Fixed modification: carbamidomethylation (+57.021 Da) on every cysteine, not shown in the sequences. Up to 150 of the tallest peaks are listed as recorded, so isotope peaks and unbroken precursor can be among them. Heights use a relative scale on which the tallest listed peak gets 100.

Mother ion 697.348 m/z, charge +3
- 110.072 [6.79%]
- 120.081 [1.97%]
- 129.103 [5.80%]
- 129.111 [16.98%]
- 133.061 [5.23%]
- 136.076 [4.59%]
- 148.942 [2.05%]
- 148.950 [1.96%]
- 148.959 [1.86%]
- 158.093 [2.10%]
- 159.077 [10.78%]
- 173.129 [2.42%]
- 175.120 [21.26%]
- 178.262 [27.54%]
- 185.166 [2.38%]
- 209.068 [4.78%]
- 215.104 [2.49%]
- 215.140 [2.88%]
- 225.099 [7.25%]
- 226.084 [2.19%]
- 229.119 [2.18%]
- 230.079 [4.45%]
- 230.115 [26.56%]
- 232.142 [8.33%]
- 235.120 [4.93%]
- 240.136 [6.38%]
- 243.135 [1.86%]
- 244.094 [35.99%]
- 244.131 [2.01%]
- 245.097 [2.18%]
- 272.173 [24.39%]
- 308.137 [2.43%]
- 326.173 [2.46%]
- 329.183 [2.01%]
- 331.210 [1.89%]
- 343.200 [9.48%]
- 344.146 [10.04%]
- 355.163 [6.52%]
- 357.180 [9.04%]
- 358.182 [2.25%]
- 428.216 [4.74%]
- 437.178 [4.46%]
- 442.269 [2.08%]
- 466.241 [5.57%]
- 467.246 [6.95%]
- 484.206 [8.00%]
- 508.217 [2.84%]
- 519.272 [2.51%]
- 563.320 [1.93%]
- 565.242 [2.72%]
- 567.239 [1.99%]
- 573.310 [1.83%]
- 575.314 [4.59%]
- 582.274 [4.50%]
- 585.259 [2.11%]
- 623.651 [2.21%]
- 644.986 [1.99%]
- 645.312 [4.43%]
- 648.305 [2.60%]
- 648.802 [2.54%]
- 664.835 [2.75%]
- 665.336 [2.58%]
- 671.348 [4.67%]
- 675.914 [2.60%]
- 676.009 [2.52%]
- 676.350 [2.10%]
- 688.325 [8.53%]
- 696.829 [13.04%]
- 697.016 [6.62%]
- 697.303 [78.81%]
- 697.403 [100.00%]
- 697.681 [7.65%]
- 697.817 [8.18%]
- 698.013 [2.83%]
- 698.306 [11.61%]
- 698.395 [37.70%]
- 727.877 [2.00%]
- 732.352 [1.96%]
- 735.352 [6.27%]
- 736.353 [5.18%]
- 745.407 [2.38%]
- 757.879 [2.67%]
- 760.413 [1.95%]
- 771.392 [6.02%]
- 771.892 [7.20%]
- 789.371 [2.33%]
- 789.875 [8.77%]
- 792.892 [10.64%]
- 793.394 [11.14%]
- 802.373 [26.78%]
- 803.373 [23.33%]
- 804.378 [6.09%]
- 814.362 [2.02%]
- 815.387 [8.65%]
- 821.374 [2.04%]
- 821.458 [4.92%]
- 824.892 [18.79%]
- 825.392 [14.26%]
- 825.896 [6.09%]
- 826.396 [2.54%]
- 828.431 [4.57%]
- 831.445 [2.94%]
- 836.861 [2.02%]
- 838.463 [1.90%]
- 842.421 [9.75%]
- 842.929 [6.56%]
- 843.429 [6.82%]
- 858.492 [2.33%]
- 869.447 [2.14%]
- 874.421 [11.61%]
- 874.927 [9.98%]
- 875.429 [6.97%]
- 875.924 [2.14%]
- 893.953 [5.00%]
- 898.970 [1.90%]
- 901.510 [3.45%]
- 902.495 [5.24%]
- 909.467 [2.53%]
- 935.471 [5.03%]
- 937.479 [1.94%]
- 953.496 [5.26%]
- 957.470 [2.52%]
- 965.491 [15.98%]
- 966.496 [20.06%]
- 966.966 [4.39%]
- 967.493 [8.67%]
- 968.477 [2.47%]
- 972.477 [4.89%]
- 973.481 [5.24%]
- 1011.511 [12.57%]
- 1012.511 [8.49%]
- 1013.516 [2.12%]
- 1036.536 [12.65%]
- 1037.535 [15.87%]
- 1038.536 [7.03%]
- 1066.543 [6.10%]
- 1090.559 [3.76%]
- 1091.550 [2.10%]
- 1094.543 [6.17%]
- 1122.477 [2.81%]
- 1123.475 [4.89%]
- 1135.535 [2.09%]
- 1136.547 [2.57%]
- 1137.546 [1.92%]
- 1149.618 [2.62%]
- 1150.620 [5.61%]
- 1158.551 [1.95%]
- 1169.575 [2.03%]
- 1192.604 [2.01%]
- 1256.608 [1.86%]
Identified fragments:
  110.072 immonium H
  158.093 y1-NH3
  159.077 b2
  175.120 y1
  230.115 b3
  343.200 b4
  442.269 b5
  508.217 y4
  565.242 y5
  648.305 y11++
  648.802 y11++ isotope
  688.325 y12-NH3++
  732.352 y13++
  789.371 y14++
  792.892 y15-CH4SO++
  793.394 y15-CH4SO++ isotope
  815.387 y7
  824.892 y15++
  825.392 y15++ isotope
  825.896 y15++ 2nd isotope
  826.396 y15++ 3rd isotope
  874.421 y16++
  874.927 y16++ isotope
  875.429 y16++ 2nd isotope
  875.924 y16++ 3rd isotope
  966.496 y18++
  1011.511 y9
  1012.511 y9 isotope
  1013.516 y9 2nd isotope
  1094.543 y10-CH4SO
  1158.551 y10
Sequence: TGALVANAPHM(ox)PVHLGSMDR [confident]
Modified residues: oxidation on M11
Chemical formula: C88H144N28O27S2
Calculated mass: 2089.0197 Da
Source protein: Probable N-methylhydantoinase (ATP-hydrolyzing)/5-oxoprolinase protein (RHE_PE00300, Q2K0U1)
Position in protein: 735-754
Species: Rhizobium etli
Measured neutral mass: 2089.022 Da
Order not fixed by the main ion series: T1-G2, A8-P9, P12-V13, H14-L15, S17-D19

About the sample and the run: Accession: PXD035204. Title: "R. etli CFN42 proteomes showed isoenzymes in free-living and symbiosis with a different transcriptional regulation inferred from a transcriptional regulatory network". Species: Rhizobium etli CFN 42. Recorded for this sample: strain: CFN42; material: bacteroids from root nodules; setting: symbiosis with Phaseolus vulgaris; time: 18 days post-inoculation. Digestion enzyme: trypsin. MS/MS on LTQ, fragmentation by HCD.